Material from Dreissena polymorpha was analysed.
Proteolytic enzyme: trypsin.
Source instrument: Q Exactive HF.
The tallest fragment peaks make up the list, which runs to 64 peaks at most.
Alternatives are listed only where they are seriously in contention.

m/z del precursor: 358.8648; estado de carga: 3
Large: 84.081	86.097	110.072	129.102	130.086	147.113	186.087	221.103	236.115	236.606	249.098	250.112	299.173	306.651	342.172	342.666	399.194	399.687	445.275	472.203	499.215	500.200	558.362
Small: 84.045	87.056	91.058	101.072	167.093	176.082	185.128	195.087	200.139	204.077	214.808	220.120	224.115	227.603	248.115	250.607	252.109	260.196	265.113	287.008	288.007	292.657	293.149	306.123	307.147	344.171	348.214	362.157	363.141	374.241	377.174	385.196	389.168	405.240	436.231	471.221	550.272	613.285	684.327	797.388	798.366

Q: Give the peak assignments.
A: 147.113 -> y1 +K; 260.196 -> y2 +I; 374.241 -> y3 +N; 445.275 -> y4 +A; 558.362 -> y5 +L; 348.214 -> y6++ +H; 405.240 -> y8++ +GG; 129.102 -> y1-H2O; 130.086 -> y1-NH3; 248.115 -> b2-H2O; 249.098 -> b2-NH3; 306.123 -> b3-NH3; 362.157 -> b4-H2O; 363.141 -> b4-NH3; 499.215 -> b5-H2O; 500.200 -> b5-NH3; 250.112 -> b5-H2O++; 250.607 -> b5-NH3++; 613.285 -> b6-NH3; 306.651 -> b6-H2O++; 307.147 -> b6-NH3++; 684.327 -> b7-NH3; 342.172 -> b7-H2O++; 342.666 -> b7-NH3++; 797.388 -> b8-H2O; 798.366 -> b8-NH3; 399.194 -> b8-H2O++; 399.687 -> b8-NH3++; 101.072 -> a1; 167.093 -> int HG-CO; 185.128 -> int LA; 186.087 -> int AN; 195.087 -> int HG; 252.109 -> int HGG; 299.173 -> int LAN; 389.168 -> int HGGH; 436.231 -> int HLAN; 84.045 -> imm. Q-NH3; 84.081 -> imm. K-NH3; 86.097 -> imm. L/I; 87.056 -> imm. N; 110.072 -> imm. H

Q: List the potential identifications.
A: QHGGHLANIK (0.99)